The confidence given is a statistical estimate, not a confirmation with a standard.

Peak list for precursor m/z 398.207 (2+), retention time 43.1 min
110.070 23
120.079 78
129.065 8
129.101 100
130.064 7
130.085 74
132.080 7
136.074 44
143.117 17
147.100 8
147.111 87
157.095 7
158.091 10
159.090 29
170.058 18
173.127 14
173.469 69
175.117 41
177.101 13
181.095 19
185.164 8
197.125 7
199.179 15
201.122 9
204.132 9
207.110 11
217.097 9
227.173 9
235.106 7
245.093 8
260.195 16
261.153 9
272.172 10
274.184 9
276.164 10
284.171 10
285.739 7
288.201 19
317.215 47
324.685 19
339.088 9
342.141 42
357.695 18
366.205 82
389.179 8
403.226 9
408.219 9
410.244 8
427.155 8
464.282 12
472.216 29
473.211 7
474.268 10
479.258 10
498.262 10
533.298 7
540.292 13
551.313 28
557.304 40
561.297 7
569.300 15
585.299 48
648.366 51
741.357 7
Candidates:
1) M(ox)PSFGLK - possible, 50%
2) M(ox)PSFGIK - possible, 50%
The I/L forms fit the peaks equally well.
Neutral mass: 794.399 Da
Peak identities, assuming the first: y1-H2O 129.101, y1 147.111, precursor-CH4SO++ 366.205, imm(F) 120.079, y1-NH3 130.085, y6 648.366, b6-CH4SO 585.299, y3 317.215, b5-CH4SO 472.216, y5 551.313, b2-CH4SO 181.095, y6++ 324.685, y2 260.195, y4 464.282, y5++ 276.164, a2 217.097, int(PSFG) 389.179, b2 245.093, y5-H2O 533.298

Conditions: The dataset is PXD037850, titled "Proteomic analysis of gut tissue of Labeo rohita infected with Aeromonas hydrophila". organism=Labeo rohita. enzyme=trypsin. MS instrument: Orbitrap Fusion | fragmentation: HCD.